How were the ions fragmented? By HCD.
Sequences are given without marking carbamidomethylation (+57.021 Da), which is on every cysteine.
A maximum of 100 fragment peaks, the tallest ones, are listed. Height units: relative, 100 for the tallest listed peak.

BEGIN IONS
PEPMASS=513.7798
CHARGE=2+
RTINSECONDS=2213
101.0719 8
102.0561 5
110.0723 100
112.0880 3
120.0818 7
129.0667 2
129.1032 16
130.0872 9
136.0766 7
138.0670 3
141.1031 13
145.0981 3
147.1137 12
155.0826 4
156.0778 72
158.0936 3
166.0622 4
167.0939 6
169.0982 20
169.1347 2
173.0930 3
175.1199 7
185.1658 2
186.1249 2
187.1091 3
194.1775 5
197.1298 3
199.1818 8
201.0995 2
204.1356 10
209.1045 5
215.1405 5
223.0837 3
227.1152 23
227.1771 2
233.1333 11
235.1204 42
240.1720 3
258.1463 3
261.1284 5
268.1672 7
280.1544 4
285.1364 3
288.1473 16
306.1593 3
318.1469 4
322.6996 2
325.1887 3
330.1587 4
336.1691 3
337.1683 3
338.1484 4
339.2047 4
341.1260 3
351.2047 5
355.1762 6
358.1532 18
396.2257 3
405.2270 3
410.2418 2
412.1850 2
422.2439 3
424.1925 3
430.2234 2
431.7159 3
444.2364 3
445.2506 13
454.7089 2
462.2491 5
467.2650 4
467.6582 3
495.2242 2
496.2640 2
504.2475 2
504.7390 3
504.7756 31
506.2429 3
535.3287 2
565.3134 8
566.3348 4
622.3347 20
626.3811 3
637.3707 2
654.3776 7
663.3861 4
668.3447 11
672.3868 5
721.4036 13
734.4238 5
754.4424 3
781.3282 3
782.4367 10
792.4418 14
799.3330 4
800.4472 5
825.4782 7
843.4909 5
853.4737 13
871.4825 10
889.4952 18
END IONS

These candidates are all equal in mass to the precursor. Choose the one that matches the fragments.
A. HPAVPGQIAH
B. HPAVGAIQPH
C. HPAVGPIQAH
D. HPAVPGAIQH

HPAVGPIQAH (C). In terms of matched b and y ions, the counts are 13 for A, 12 for B, 17 for C and 11 for D.

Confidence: 99%
Labelled peaks:
| m/z | ion |
|---|---|
| 101.0719 | immonium Q |
| 110.0723 | immonium H |
| 138.0670 | y1-H2O+ |
| 141.1031 | internal-PA-CO |
| 155.0826 | internal-GP |
| 156.0778 | y1+ |
| 169.0982 | internal-PA |
| 209.1045 | y2-H2O+ |
| 227.1152 | y2+ |
| 235.1204 | b2+ |
| 268.1672 | internal-PAV |
| 280.1544 | b6++ |
| 288.1473 | b3-H2O+ |
| 306.1593 | b3+ |
| 325.1887 | internal-PAVG |
| 338.1484 | y3-NH3+ |
| 339.2047 | internal-PIQ |
| 355.1762 | y3+ |
| 396.2257 | internal-GPIQ |
| 405.2270 | b4+ |
| 410.2418 | internal-PIQA |
| 422.2439 | internal-PAVGP |
| 444.2364 | b5-H2O+ |
| 445.2506 | y9++ |
| 462.2491 | b5+ |
| 504.7756 | prec-H2O++ |
| 535.3287 | internal-PAVGPI |
| 565.3134 | y5+ |
| 622.3347 | y6+ |
| 654.3776 | b7-H2O+ |
| 672.3868 | b7+ |
| 721.4036 | y7+ |
| 782.4367 | b8-H2O+ |
| 792.4418 | y8+ |
| 800.4472 | b8+ |
| 843.4909 | a9+ |
| 853.4737 | b9-H2O+ |
| 871.4825 | b9+ |
| 889.4952 | y9+ |